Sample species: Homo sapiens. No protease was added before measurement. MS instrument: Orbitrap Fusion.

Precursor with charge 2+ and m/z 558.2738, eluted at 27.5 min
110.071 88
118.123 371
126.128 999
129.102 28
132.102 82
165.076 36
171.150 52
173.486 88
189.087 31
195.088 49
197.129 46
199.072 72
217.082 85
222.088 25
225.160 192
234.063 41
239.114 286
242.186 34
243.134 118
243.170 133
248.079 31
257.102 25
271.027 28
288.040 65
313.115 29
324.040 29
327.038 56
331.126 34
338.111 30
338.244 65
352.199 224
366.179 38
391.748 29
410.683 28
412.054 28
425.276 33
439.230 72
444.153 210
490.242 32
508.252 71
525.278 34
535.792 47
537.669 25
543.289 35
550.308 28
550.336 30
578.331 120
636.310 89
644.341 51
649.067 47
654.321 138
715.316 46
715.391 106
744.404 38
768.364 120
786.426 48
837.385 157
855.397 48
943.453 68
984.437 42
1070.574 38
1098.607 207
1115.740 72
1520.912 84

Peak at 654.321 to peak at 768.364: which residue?
The peaks are 114.043 apart, matching asparagine (N) with residue mass 114.043.

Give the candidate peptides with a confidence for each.
THISSQNSEL, very strong

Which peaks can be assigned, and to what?
110.07 -> Imm-H | 132.10 -> y1 | 239.11 -> b2 | 243.13 -> y2-H2O | 313.12 -> NSE-H2O internal | 331.13 -> NSE internal | 352.20 -> b3 | 439.23 -> b4 | 508.25 -> b5-H2O | 636.31 -> b6-H2O | 654.32 -> b6 | 768.36 -> b7 | 837.39 -> b8-H2O | 855.40 -> b8 | 984.44 -> b9